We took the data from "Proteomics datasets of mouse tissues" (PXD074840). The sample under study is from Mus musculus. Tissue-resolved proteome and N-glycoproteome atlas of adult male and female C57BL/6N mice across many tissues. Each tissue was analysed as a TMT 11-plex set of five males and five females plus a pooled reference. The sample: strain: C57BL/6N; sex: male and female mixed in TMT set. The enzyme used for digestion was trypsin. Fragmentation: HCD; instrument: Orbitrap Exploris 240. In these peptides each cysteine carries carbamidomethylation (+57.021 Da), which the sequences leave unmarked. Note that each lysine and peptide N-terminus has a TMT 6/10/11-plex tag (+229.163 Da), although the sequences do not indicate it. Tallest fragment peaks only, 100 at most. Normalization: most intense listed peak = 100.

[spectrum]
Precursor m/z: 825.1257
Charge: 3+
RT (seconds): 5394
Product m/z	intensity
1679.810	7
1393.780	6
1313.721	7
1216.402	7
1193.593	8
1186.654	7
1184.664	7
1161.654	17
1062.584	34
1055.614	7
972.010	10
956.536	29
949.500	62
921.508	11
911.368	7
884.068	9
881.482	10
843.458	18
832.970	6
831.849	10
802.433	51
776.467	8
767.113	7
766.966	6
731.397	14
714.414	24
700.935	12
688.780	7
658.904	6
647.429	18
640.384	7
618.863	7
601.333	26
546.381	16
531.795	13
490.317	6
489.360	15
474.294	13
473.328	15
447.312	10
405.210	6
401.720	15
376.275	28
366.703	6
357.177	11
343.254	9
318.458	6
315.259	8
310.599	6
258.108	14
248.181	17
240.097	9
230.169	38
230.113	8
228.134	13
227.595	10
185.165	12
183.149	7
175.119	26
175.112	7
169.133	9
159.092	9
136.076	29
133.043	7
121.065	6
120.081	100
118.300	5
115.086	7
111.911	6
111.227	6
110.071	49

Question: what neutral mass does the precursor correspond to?
2472.355 Da; that is (m/z − 1.00728) times 3.

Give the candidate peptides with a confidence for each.
IMQEAFLVQEVIELPVTER [99%]

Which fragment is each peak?
Imm-F = 120.081; y1 = 175.119; internal VQ = 228.134; internal QE-28 = 230.113; tag ion = 230.169; internal QE-18 = 240.097; internal QE = 258.108; a1 = 315.259; b1 = 343.254; internal VQE = 357.177; y3 = 405.210; b2 = 474.294; y5 = 601.333; y6 = 714.414; b4 = 731.397; b5 = 802.433; y7 = 843.458; a6 = 921.508; b6 = 949.500; y8 = 956.536; y9 = 1055.614; b7 = 1062.584; b8 = 1161.654; y12-18 = 1393.780

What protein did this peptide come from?
TBC1 domain family member 10A (Tbc1d10a, P58802), residues 341 to 359.

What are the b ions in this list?
b1, b2, b4, b5, b6, b7 and b8.

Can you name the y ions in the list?
y1, y3, y5, y6, y7, y8 and y9.

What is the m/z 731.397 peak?
Ion: b4. m/z: 731.397. Corresponds to the first 4 residues (IMQE), charge 1+.